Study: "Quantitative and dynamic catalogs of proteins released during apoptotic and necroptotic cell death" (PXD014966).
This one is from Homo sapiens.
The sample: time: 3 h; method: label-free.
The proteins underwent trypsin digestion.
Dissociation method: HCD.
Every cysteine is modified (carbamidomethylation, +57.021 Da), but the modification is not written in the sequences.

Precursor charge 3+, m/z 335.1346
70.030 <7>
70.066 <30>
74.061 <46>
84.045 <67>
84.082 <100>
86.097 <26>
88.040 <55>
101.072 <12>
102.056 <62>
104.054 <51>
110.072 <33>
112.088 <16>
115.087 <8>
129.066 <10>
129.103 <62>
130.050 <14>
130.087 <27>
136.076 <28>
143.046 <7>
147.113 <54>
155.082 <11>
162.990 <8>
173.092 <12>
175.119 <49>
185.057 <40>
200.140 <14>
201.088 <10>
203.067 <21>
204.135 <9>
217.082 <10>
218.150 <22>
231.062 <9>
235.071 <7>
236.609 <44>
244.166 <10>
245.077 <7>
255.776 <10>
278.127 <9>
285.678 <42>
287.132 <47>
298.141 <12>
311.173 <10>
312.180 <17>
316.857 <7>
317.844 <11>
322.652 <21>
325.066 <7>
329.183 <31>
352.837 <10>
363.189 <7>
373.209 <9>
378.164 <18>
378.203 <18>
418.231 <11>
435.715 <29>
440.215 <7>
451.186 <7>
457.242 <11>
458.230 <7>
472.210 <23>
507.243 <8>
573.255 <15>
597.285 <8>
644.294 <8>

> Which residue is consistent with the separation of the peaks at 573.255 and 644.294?
gap=71.039; residue=alanine (A); residue mass=71.037

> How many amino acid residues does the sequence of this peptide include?
8 residues in total.

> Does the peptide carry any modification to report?
No, none to report.

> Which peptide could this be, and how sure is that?
DDEATHCR
Certainty: 98%

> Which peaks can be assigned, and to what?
{"175.12": "y1 +R", "472.21": "y3 +HC", "236.61": "y3²⁺", "573.26": "y4 +T", "287.13": "y4²⁺", "644.29": "y5 +A", "322.65": "y5²⁺", "231.06": "b2 +DD", "278.13": "y4-H2O²⁺", "378.16": "y6-H2O²⁺", "88.04": "a1", "203.07": "a2", "74.06": "Imm-T", "84.05": "Imm-E-H2O", "102.06": "Imm-E", "110.07": "Imm-H", "112.09": "Imm-R-NH3"}

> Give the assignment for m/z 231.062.
You are looking at b2 at m/z 231.062, which corresponds to the first 2 residues (DD), charge 1+.